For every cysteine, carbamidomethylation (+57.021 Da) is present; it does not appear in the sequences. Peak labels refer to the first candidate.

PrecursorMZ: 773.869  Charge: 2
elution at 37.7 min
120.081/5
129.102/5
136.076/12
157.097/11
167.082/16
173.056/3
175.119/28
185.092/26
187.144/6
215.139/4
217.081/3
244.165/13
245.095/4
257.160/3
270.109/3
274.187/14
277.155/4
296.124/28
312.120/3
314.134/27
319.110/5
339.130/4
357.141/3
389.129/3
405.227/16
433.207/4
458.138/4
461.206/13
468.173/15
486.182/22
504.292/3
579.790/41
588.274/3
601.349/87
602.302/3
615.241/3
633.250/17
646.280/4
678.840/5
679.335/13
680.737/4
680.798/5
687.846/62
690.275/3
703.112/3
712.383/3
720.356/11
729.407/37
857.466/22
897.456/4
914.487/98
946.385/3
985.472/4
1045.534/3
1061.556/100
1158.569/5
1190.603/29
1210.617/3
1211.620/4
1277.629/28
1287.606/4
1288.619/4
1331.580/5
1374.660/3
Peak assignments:
mz,ion
175.119,y1
274.187,y2
405.227,y3
504.292,y4
601.349,y5
729.407,y6
857.466,y7
914.487,y8
1061.556,y9
1190.603,y10
1277.629,y11
687.846,y12^2
173.056,b2
270.109,b3
357.141,b4
486.182,b5
633.250,b6
690.275,b7
946.385,b9
257.160,y2-17
712.383,y6-17
897.456,y8-17
678.840,y12-18^2
679.335,y12-17^2
339.130,b4-18
468.173,b5-18
615.241,b6-18
157.097,internal-PS-28
167.082,internal-PS-18
185.092,internal-PS
217.081,internal-SE
296.124,internal-PSE-18
314.134,internal-PSE
461.206,internal-PSEF
646.280,internal-PSEFGQ
120.081,F immonium
Sequence: GDPSEFGQQPVMVR, very strong
PTMs: none | Formula: C66H103N19O22S | Bond coverage: 12 of 13 | Protein: Riboflavin biosynthesis protein RibBA (ribBA, P74104) | Location: 242-255 | Stretches of unproven order: G1-D2

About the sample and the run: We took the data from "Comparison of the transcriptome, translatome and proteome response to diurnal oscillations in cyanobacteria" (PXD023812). Sample species: Synechocystis sp. PCC 6803 substr. GT-I. Conditions of this sample: strain: PCC 6803 substrain GT-I; material: cells; medium: BG-11; setting: turbidostat photobioreactor, artificial day-night light regime, 7% CO2. Enzyme used for proteolysis: trypsin. Acquisition: HCD on Q Exactive HF.